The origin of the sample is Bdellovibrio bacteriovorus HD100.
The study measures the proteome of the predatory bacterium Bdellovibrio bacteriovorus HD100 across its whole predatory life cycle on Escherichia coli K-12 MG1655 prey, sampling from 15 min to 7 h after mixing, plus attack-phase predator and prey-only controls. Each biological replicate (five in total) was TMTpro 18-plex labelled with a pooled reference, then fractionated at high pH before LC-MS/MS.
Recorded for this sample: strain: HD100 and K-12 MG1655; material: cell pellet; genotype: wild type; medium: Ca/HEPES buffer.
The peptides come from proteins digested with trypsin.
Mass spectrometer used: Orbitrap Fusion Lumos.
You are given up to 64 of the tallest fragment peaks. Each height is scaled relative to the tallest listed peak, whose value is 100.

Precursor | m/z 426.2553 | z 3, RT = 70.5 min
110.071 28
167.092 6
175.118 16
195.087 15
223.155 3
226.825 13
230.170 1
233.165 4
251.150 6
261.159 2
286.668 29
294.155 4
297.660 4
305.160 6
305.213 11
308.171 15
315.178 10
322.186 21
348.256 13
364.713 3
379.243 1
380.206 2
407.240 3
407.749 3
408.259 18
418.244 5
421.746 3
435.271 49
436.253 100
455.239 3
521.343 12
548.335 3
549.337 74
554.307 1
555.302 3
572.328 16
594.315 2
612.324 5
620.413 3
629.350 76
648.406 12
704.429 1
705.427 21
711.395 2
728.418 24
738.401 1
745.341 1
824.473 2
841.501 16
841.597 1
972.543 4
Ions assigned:
436.253: b1
629.350: y5
549.337: b2
435.271: y3
286.668: y4++
110.071: imm H
728.418: y6
705.427: b4
322.186: y2
408.259: a1
572.328: y4
175.118: y1
841.501: y7
308.171: int. GHL
195.087: int. GH
521.343: a2
648.406: b3
305.213: whole tag
315.178: y5++
167.092: int. GH-CO
251.150: int. HL
305.160: y2-NH3
612.324: y5-NH3
418.244: y3-NH3
233.165: int. LF-CO
294.155: int. VGH
223.155: int. HL-CO
364.713: y6++
455.239: int. GHLF
421.746: b5++
555.302: y4-NH3
620.413: a3
407.240: int. LVGH
711.395: y6-NH3
261.159: int. LF
824.473: b5-H2O
Hits: {"[TMTpro]-MLVGHLFR": "very strong, 99%"}
Chemical formula: C53[13C]7H98N14[15N]2O12S | Calculated mass: 1275.7446 Da | Precursor error: -0.4 ppm | Intensity explained: 92% | Protein: Lipoprotein releasing system transmembrane protein (Bd1774, Q6MM69) | Position in protein: 1-8 | Taxon: Bdellovibrio bacteriovorus | Residues whose order the peaks leave open: none